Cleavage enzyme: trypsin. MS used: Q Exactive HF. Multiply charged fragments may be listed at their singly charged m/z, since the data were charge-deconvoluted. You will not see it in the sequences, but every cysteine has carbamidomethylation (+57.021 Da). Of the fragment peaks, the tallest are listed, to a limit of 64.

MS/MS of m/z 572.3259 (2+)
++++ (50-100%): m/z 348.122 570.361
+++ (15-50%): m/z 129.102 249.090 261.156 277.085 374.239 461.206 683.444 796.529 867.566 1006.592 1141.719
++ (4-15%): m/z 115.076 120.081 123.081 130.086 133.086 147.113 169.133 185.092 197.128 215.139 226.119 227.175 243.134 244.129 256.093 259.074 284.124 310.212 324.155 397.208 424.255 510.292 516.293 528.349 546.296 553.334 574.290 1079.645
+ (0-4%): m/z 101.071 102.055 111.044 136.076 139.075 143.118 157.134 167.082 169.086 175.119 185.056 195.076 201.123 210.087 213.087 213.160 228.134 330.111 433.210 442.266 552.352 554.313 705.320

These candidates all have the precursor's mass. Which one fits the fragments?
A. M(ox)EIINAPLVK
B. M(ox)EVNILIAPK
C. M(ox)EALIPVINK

Answer: C, M(ox)EALIPVINK.

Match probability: 0.99
Identified fragments: imm(E) = 102.06, y1-H2O = 129.10, y1-NH3 = 130.09, y1 = 147.11, internal PV-CO = 169.13, internal PV = 197.13, b2-CH4SO = 213.09, internal VI = 213.16, internal LI = 227.18, internal IN = 228.13, y2-NH3 = 244.13, a2 = 249.09, b2-H2O = 259.07, y2 = 261.16, b2 = 277.09, b3-CH4SO = 284.12, internal IPV = 310.21, b3-H2O = 330.11, b3 = 348.12, y3 = 374.24, b4-CH4SO = 397.21, internal PVIN = 424.26, a4 = 433.21, b4 = 461.21, b5-CH4SO = 510.29, a5 = 546.30, y5-NH3 = 553.33, y5 = 570.36, b5 = 574.29, y6 = 683.44, y7 = 796.53, y8 = 867.57